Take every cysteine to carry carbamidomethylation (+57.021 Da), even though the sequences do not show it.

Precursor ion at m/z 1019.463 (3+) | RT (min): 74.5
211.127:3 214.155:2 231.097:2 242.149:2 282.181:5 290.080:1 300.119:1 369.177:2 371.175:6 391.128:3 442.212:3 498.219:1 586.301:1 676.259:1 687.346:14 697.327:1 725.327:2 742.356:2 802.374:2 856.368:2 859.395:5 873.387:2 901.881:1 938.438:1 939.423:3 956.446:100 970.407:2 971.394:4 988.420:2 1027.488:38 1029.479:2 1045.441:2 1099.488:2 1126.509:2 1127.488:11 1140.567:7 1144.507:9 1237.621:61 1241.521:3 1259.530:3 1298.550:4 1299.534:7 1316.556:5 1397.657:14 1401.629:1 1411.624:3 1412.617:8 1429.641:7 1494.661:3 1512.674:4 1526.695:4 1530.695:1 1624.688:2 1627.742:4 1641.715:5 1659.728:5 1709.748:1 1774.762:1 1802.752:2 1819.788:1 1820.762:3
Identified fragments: a2 = 214.155, TE internal = 231.097, b2 = 242.149, PIA internal = 282.181, EC internal = 290.080, CPI internal = 371.175, TEC internal = 391.128, CPIA internal = 442.212, y4 = 586.301, y5 = 687.346, b6-NH3 = 725.327, b6 = 742.356, y6 = 802.374, b7-NH3 = 856.368, y7 = 859.395, b7 = 873.387, b16-NH3(2+) = 901.881, y8-H2O = 938.438, y8-NH3 = 939.423, y8 = 956.446, b8-H2O = 970.407, b8-NH3 = 971.394, b8 = 988.420, y9 = 1027.488, b9 = 1045.441, b20(2+) = 1099.488, b10-H2O = 1126.509, b10-NH3 = 1127.488, y10 = 1140.567, b10 = 1144.507, y11 = 1237.621, b11-H2O = 1241.521, b11 = 1259.530, b12-H2O = 1298.550, b12-NH3 = 1299.534, b12 = 1316.556, y12 = 1397.657, b13-H2O = 1411.624, b13-NH3 = 1412.617, b13 = 1429.641, b14-H2O = 1512.674, y13 = 1526.695, b14 = 1530.695, y14 = 1627.742, b15-H2O = 1641.715, b15 = 1659.728, b16-NH3 = 1802.752
Assignment: QLESFHMDGVN[Deamidated]GITECPIAPGDTFTYR
Assignment confidence: high, 98%
PTMs: deamidation on N11
Molecular formula: C133H198N34O45S2
Monoisotopic mass: 3055.3692 Da
Backbone bonds with an ion: 19 of 26
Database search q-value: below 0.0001
Protein: Multicopper oxidase (SMACR_03042, A0A8S8ZTW7)
Organism: Sordaria macrospora
Measured neutral mass: 3055.367 Da
Residues the ladder does not order: Q1-L2, E3-H6, F24-R27

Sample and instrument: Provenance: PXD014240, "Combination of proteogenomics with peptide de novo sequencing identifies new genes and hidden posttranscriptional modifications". The sample was prepared from Sordaria macrospora. Recorded for this sample: strain: R19027 (wild type); genotype: wild type; genome: PRJNA391581; material: mycelium; time: 7 days; medium: BMM liquid medium; method: trypsin digestion, pH 8. Digestion was done with trypsin.